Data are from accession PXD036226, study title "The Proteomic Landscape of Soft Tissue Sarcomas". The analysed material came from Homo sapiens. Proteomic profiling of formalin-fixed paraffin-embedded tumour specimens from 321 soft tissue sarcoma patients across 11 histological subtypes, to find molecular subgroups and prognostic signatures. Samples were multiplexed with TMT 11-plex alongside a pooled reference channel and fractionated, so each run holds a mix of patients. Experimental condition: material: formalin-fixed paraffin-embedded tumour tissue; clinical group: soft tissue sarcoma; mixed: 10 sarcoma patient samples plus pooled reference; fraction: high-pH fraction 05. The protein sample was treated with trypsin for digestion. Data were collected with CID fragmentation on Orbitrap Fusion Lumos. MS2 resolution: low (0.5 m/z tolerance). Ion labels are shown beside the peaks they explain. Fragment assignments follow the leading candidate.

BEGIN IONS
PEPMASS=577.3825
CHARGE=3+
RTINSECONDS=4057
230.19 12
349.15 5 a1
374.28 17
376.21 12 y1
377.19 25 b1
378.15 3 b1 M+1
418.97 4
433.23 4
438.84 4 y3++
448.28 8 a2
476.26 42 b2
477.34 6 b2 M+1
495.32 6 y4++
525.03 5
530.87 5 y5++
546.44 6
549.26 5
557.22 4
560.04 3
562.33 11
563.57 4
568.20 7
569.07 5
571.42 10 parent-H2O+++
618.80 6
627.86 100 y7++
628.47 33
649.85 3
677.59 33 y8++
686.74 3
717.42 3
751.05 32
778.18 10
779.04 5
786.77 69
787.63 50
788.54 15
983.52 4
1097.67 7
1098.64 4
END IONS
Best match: [TMT6plex]-FVPPALE[Methyl]K[TMT6plex]K[TMT6plex]
Match confidence: strong
Modifications: a TMT 6/10/11-plex tag on the N-terminus, methylation on E7, a TMT 6/10/11-plex tag on K8 and a TMT 6/10/11-plex tag on K9 | Calculated mass: 1729.1111 Da | Backbone bonds with an ion: 6 of 8 | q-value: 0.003 | Protein: NAD(P)H-hydrate epimerase (NAXE, Q8NCW5) | Protein positions: 262-270 | Observed mass: 1729.126 Da | Stretches of unproven order: E7-K8